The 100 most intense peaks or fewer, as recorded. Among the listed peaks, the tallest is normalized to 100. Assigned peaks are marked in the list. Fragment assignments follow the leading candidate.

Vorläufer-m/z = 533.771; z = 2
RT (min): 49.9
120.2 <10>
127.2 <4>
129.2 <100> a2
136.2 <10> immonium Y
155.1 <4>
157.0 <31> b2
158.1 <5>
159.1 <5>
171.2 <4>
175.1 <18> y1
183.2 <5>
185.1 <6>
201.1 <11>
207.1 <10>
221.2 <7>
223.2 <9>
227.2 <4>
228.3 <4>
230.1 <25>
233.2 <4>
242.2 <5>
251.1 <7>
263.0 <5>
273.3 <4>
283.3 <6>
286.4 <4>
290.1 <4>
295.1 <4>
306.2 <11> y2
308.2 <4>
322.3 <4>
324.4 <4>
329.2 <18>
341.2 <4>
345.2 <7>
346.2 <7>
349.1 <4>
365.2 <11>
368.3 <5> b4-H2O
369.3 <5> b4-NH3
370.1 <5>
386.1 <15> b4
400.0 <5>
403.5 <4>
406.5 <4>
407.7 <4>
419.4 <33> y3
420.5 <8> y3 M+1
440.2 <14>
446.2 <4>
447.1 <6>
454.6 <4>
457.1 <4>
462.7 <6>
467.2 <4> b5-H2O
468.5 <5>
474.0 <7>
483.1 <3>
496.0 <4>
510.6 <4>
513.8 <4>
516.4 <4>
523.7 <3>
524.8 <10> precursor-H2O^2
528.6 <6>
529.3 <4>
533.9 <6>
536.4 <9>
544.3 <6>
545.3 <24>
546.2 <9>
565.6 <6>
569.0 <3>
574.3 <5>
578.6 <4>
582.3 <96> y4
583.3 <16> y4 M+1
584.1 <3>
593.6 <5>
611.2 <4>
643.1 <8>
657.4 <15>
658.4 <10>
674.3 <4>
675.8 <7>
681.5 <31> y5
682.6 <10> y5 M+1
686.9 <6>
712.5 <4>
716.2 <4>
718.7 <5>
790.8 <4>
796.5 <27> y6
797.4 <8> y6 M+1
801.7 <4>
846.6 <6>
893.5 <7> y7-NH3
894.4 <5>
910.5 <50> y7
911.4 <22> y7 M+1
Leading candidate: GVNDVYLMR
ID confidence: 99%
Other possibilities: none in contention
Mods: none; Share of listed intensity explained: 52%; Backbone bonds with an ion: 7 of 8; Neutral mass: 1065.527 Da; Order taken from the database: G1-V2

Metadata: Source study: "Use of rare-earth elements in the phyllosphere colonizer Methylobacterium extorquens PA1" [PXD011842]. In terms of species, the sample is from Methylorubrum extorquens PA1. Experimental condition: strain: PA1; material: bacterial cells. The protease used was trypsin. Note that the data were acquired on Orbitrap Fusion with HCD fragmentation. Fragments were measured at unit resolution, so match them within 0.5 m/z.